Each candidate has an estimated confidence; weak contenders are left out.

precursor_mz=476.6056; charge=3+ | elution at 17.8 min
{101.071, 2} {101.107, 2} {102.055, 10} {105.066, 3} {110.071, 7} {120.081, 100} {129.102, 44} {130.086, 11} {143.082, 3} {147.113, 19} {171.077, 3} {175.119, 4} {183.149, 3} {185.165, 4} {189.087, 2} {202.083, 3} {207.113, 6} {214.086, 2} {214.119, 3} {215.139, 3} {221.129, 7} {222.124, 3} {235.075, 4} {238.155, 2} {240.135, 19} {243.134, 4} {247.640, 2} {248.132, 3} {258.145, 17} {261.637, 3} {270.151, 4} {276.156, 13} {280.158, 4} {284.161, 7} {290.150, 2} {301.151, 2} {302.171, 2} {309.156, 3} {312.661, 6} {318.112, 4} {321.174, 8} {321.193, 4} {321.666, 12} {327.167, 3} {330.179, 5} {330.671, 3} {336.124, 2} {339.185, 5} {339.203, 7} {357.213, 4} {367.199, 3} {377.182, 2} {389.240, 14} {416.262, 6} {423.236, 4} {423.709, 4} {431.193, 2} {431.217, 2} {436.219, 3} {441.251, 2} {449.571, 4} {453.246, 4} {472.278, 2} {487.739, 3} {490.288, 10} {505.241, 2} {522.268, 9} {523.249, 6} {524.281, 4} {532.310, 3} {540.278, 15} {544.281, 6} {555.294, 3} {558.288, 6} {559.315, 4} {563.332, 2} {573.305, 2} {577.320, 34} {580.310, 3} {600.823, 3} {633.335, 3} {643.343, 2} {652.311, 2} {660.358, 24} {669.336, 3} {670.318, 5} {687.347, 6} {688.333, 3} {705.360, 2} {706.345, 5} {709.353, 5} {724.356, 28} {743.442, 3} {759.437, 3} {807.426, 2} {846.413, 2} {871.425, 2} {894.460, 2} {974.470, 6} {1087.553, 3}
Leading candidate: KVILGAHEEYIR
Probability correct: 90%
Other contenders: n/a
Chemical formula: C65H106N18O18 | Calculated mass: 1426.7932 Da | Precursor error: +1.2 ppm | Explained intensity: 8% | Bonds covered: 7 of 11 | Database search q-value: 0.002 | Taxon: Mus musculus | Termini: one end was not made by the enzyme | Order taken from the database: K1-V2, G5-A6, E9-I11
Interpreted peaks: {"a1": 101.107, "immonium E": 102.055, "immonium H": 110.071, "y1": 175.119, "y6^2": 423.709, "y8^2": 487.739, "y9^2": 544.281, "y4": 580.310, "y10^2": 600.823, "y5": 709.353, "y6": 846.413, "y8": 974.470, "y9": 1087.553}

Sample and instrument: The analysed material came from Mus musculus. The sample: material: blood plasma. The peptides result from digestion with trypsin. MS2 fragmentation method: HCD.